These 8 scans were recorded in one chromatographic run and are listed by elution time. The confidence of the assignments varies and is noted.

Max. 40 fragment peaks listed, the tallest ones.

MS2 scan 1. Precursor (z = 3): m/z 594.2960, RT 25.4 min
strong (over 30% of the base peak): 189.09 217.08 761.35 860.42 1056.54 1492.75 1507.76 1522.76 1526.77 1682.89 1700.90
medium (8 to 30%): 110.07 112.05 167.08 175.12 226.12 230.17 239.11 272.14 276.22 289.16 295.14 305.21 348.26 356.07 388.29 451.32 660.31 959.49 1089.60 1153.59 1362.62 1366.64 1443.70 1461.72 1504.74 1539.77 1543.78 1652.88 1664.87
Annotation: 175.12 (y1 +R) | 289.16 (y2 +N) | 1492.75 (b7) | 272.14 (y2-17) | 305.21 (tag ion)
Leading candidate: [+304.2071]-ES[+79.9663]SENK[+304.2071]ENR, probability 45% / [+304.2071]-ESS[+79.9663]ENK[+304.2071]ENR, probability 45%
Organism: Rattus norvegicus

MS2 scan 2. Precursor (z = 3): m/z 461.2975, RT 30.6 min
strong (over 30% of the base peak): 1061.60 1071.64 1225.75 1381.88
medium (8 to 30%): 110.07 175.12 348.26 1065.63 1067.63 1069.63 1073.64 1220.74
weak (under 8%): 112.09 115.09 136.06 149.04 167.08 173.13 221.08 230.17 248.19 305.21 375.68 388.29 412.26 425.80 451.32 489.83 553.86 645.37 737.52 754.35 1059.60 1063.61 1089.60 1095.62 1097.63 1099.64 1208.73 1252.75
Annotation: 175.12 (y1 +R) | 645.37 (y6) | 737.52 (b1 +[+304.2071]-K[+304.2071]) | 425.80 (b2^2 +L) | 489.83 (b3^2 +Q) | 1381.88 (p) | 112.09 (imm. R-17) | 305.21 (tag ion)
Leading candidate: [+304.2071]-K[+304.2071]LQTGAR, probability 90%
Modified residues: a TMTpro tag on the N-terminus and a TMTpro tag on K1; Calculated monoisotopic mass: 1380.8698 Da; Intensity explained: 20%; Bond coverage: 4 of 6; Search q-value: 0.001; Organism: Rattus norvegicus; Residues the ladder does not order: T4-A6

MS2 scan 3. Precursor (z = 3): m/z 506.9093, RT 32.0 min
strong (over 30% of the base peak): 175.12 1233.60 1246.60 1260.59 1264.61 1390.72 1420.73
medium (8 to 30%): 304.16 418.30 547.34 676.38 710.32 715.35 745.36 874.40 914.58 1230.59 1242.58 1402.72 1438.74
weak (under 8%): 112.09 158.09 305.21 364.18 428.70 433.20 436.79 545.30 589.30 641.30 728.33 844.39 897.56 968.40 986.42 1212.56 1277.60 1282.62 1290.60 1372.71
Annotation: 175.12 (y1 +R) | 304.16 (y2 +E) | 433.20 (y3 +E) | 589.30 (y4 +R) | 418.30 (b1 +[+304.2071]-L) | 547.34 (b2 +E) | 676.38 (b3 +E) | 158.09 (y1-17) | 745.36 (y6-98) | 874.40 (y7-98) | 112.09 (imm. R-17) | 305.21 (tag ion)
Leading candidate: [+304.2071]-LEESS[+79.9663]REER, probability 55% / [+304.2071]-LEES[+79.9663]SREER, probability 40%
Organism: Rattus norvegicus

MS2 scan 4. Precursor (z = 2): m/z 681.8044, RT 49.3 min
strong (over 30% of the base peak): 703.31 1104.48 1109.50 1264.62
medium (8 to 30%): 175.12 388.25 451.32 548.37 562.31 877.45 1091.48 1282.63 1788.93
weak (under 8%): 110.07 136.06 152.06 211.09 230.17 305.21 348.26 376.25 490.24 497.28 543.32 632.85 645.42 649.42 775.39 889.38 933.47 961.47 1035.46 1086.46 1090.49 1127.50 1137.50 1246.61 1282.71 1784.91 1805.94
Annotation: 175.12 (y1 +R) | 490.24 (y3 +WE) | 376.25 (b1 +[+304.2071]-A) | 562.31 (b3 +AD) | 703.31 (y6-98) | 889.38 (y8-98) | 775.39 (b6-98) | 961.47 (b7-98) | 1090.49 (b8-98) | 348.26 (a1) | 305.21 (tag ion)
Leading candidate: [+304.2071]-AADS[+79.9663]GSWER, probability 50% / [+304.2071]-AADSGS[+79.9663]WER, probability 45%
Organism: Rattus norvegicus

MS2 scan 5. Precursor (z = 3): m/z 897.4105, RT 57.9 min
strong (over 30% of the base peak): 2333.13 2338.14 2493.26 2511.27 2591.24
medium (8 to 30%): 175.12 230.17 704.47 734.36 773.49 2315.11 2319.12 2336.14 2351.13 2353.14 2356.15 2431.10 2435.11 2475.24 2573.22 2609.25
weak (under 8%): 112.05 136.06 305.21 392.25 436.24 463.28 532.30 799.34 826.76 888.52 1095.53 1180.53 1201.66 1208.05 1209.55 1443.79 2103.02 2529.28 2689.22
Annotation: 175.12 (y1 +R) | 704.47 (y3 +PK[+304.2071]) | 436.24 (y4^2 +S[+79.9663]) | 392.25 (b1 +[+304.2071]-S) | 463.28 (b2 +A) | 773.49 (y4-98) | 888.52 (y5-98) | 1201.66 (y8-98) | 1443.79 (y10-98) | 532.30 (b3-98) | 734.36 (b5-98) | 1180.53 (b9-98) | 305.21 (tag ion)
Leading candidate: [+304.2071]-SAS[+79.9663]SDTSEELNAQDS[+79.9663]PK[+304.2071]R, probability 60% / [+304.2071]-SASS[+79.9663]DTSEELNAQDS[+79.9663]PK[+304.2071]R, probability 25% / [+304.2071]-SASSDT[+79.9663]SEELNAQDS[+79.9663]PK[+304.2071]R, probability 5%
Organism: Rattus norvegicus

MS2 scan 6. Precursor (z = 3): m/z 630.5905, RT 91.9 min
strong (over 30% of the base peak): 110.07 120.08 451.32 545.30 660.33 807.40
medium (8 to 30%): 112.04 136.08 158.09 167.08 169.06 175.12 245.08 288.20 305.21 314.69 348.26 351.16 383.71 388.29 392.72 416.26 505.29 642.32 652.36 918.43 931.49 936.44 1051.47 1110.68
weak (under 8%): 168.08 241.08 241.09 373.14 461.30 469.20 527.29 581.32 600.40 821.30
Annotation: 175.12 (y1 +R) | 288.20 (y2 +L) | 416.26 (y3 +Q) | 545.30 (y4 +E) | 660.33 (y5 +D) | 807.40 (y6 +F) | 936.44 (y7 +E) | 1051.47 (y8 +D) | 158.09 (y1-17) | 527.29 (y4-18) | 642.32 (y5-18) | 918.43 (y7-18) | 169.06 (b2-18) | 245.08 (DE internal) | 373.14 (DEQ internal) | 120.08 (imm. F)
Leading candidate: [+42.0106]-SGSNLS[+79.9663]GNDEFDEQLR, probability 45% / [+42.0106]-S[+79.9663]GSNLSGNDEFDEQLR, probability 40% / [+42.0106]-SGS[+79.9663]NLSGNDEFDEQLR, probability 10%
Organism: Rattus norvegicus

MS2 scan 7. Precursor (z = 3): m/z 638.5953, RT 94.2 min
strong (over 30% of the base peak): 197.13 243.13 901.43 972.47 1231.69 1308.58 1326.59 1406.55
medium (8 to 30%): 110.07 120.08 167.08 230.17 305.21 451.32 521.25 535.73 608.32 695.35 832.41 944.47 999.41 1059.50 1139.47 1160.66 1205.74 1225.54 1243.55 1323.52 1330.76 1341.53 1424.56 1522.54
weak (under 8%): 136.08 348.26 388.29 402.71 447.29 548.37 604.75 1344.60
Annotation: 1522.54 (y13) | 608.32 (b3 +[+304.2071]-SSE) | 695.35 (b4 +S) | 832.41 (b5 +H) | 999.41 (b6 +S[+79.9663]) | 535.73 (b7^2 +A) | 243.13 (y2-18) | 604.75 (y11-98^2) | 1424.56 (y13-98) | 901.43 (b6-98) | 972.47 (b7-98) | 1059.50 (b8-98) | 1139.47 (b8-18) | 1341.53 (b10-98) | 110.07 (imm. H) | 305.21 (tag ion)
Leading candidate: [+304.2071]-SSESHS[+79.9663]ASS[+79.9663]DTIEL, probability 60% / [+304.2071]-SSESHS[+79.9663]AS[+79.9663]SDTIEL, probability 30% / [+304.2071]-SSESHS[+79.9663]ASSDT[+79.9663]IEL, probability 5%
Organism: Rattus norvegicus

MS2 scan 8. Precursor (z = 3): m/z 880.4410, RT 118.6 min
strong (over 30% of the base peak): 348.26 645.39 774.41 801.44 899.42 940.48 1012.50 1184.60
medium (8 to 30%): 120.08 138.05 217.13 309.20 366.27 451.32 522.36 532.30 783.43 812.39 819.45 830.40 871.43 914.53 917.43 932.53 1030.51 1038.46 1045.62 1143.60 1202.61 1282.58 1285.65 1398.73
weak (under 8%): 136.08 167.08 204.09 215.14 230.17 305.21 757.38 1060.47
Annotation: 774.41 (y7) | 1038.46 (y9 +PS[+79.9663]) | 1282.58 (y11 +PF) | 830.40 (b5) | 917.43 (b6 +S) | 1030.51 (b7 +L) | 1143.60 (b8 +L) | 757.38 (y7-17) | 940.48 (y9-98) | 1184.60 (y11-98) | 1285.65 (y12-98) | 1398.73 (y13-98) | 532.30 (b3-98) | 645.39 (b4-98) | 812.39 (b5-18) | 819.45 (b6-98) | 899.42 (b6-18) | 932.53 (b7-98) | 1012.50 (b7-18) | 1045.62 (b8-98) | 215.14 (IT internal) | 120.08 (imm. F) | 305.21 (tag ion)
Leading candidate: [+304.2071]-SAS[+79.9663]LSSLLITPFPS[+79.9663]PNSSLTR, probability 80% / [+304.2071]-S[+79.9663]ASLSSLLITPFPS[+79.9663]PNSSLTR, probability 20%

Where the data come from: Sample species: Rattus norvegicus. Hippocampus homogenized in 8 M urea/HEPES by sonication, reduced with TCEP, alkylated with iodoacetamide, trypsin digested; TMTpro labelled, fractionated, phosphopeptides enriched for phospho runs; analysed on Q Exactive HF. Experimental condition: material: hippocampus; time: aged (70 weeks old at start); extract: phosphopeptide enrichment; tmt mix: ethanol gavage and water gavage rats; fraction: 11. Peptides were generated by digestion with trypsin. The instrument was Q Exactive HF.